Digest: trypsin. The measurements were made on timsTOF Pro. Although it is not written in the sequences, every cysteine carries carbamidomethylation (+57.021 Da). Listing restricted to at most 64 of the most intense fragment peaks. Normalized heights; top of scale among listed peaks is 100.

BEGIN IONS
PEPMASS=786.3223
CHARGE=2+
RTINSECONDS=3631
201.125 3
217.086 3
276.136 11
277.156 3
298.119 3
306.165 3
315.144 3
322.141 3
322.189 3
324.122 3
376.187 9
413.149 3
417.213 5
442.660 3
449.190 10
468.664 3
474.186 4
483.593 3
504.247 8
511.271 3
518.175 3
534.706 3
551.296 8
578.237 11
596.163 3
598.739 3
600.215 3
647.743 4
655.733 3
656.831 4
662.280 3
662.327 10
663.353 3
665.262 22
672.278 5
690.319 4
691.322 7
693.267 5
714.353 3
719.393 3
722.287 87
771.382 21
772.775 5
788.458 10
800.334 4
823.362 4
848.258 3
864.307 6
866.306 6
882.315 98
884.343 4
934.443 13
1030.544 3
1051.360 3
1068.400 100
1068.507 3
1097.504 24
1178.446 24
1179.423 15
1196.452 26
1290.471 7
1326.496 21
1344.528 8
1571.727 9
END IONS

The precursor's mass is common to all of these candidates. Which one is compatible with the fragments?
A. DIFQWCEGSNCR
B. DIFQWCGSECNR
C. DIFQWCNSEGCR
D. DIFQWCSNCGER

Candidate B.

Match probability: 99%
Peak labels:
449.190 → y3
578.237 → y4
665.262 → y5
722.287 → y6
882.315 → y7
1068.400 → y8
534.706 → y8^2
1196.452 → y9
598.739 → y9^2
672.278 → y10^2
376.187 → b3
504.247 → b4
690.319 → b5
864.307 → y7-H2O
1051.360 → y8-NH3
1178.446 → y9-H2O
1179.423 → y9-NH3
1326.496 → y10-NH3
201.125 → a2
662.327 → a5
276.136 → int(FQ)
315.144 → int(QW)
Probable co-eluting peptide: SEEQYYGYTGAFR, 2+, precursor 785.84. Ions: y2 322.189, b4 474.186, y5 551.296, y6 714.353, y7 771.382, y8 934.443, y9 1097.504